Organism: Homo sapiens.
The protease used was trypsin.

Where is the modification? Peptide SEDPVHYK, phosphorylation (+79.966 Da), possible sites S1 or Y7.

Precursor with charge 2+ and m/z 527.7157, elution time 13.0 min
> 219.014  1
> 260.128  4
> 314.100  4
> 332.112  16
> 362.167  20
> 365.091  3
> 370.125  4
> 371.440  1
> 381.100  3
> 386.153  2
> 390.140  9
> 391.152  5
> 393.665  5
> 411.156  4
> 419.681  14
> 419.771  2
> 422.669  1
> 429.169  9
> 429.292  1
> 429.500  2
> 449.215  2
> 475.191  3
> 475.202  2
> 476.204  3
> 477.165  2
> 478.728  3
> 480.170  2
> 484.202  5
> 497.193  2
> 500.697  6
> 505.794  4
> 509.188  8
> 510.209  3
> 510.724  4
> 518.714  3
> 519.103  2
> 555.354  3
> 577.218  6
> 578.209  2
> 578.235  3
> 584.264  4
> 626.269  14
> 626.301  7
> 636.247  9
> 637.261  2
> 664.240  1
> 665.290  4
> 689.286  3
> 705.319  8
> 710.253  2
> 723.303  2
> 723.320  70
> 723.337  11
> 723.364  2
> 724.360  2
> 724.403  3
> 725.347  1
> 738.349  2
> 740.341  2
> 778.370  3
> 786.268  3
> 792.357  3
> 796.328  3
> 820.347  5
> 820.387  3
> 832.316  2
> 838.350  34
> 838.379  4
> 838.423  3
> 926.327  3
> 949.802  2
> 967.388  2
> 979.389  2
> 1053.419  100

The peptide is SEDPVHY[+79.9663]K, with the modification on Y7. The evidence from y5++ at 362.167, y5+ at 723.320 and y6+ at 838.350 fits Y7 and not S1.

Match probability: 99%
Ion assignments: 314.100 (b3-H2O+), 332.112 (b3+), 362.167 (y5++), 390.140 (y2+), 411.156 (b4-H2O+), 419.681 (y6++), 429.169 (b4+), 449.215 (int(DPVH)), 475.191 (y7-H2O++), 478.728 (p-H3PO4++), 484.202 (y7++), 509.188 (y3-H2O+), 518.714 (p-H2O++), 577.218 (int(PVHY[+79.9663])), 626.269 (y4+), 665.290 (b6+), 723.320 (y5+), 820.347 (y6-H2O+), 838.350 (y6+), 967.388 (y7+)